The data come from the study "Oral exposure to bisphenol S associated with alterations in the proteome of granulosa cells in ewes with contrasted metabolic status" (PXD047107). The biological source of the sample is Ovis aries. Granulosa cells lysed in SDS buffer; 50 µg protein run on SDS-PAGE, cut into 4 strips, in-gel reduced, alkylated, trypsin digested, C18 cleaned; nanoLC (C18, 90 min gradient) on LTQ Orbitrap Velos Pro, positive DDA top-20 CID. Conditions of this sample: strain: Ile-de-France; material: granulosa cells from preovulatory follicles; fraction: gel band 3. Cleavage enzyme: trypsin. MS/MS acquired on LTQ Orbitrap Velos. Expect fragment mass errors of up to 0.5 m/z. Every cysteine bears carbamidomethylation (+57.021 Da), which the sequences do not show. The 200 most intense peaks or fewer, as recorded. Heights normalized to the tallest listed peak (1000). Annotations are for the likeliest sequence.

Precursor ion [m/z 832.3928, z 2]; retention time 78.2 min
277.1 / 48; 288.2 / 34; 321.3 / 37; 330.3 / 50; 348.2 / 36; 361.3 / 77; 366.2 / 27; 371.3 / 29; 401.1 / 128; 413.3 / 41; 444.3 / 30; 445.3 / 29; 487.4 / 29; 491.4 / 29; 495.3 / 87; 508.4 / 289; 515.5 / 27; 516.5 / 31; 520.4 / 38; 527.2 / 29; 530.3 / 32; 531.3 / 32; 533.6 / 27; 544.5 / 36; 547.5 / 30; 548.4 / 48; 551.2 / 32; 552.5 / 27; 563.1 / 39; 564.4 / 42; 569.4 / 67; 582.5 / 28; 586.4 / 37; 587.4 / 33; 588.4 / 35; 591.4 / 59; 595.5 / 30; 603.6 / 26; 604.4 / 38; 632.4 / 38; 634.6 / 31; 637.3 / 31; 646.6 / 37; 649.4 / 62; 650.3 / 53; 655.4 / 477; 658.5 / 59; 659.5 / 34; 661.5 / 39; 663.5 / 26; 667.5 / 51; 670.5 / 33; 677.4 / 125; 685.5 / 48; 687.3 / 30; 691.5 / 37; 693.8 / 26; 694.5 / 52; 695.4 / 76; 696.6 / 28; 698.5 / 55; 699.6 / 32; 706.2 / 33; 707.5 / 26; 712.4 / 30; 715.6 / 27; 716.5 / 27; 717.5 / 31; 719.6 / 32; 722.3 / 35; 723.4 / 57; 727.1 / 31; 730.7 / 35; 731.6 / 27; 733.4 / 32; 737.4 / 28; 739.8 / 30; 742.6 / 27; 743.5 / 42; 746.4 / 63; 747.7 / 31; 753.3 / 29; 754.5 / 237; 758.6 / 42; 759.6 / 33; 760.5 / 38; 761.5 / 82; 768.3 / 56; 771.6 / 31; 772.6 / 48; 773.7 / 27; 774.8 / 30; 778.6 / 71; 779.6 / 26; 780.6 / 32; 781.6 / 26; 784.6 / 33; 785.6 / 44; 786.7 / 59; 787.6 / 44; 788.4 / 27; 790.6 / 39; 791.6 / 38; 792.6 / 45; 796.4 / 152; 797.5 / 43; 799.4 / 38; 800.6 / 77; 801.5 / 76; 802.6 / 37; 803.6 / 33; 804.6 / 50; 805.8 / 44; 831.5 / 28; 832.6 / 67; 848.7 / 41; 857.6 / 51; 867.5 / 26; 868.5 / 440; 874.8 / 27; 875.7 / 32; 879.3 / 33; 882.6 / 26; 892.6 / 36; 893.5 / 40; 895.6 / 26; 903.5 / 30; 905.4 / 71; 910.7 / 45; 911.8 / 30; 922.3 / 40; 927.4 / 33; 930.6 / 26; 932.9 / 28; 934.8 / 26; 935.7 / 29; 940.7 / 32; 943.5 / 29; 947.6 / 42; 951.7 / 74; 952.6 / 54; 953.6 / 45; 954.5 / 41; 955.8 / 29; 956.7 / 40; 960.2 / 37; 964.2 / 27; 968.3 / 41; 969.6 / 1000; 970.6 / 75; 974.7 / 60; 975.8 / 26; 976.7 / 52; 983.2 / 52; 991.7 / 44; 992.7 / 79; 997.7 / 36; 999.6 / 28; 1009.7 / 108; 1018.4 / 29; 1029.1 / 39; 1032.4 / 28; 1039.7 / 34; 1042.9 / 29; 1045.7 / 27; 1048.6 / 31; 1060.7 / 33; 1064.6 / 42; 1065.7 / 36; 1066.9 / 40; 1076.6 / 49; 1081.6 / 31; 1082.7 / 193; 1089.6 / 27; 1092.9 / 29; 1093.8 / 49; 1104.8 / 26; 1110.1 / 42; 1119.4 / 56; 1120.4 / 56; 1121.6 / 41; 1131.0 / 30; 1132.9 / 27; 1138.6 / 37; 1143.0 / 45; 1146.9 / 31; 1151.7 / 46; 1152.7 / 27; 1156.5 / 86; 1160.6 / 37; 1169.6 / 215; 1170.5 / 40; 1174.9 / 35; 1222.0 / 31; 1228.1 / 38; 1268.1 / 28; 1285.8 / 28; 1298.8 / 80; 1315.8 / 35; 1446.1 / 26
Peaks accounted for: [(361.3, "y3+"), (508.4, "y4+"), (655.4, "y5+"), (754.5, "y6+"), (868.5, "y7+"), (969.6, "y8+"), (1082.7, "y9+"), (1169.6, "y10+"), (495.3, "b4+"), (695.4, "b6+"), (796.4, "b7+"), (1009.7, "b9+"), (1156.5, "b10+"), (1064.6, "y9-H2O+"), (348.2, "b3-H2O+"), (564.4, "b5-H2O+"), (677.4, "b6-H2O+"), (893.5, "b8-NH3+"), (1138.6, "b10-H2O+"), (696.6, "b6+ isotope"), (797.5, "b7+ isotope"), (970.6, "y8+ isotope"), (1170.5, "y10+ isotope")]
ID: FAFESITNVM[+15.9949]FGER, 99%
Modified residues: oxidation on M10 | Calculated mass: 1662.7712 Da | Explained intensity: 37% | Bonds covered: 8 of 13 | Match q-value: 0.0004 | Precursor neutral mass: 1662.771 Da | Order not fixed by the main ion series: F1-E4, G12-R14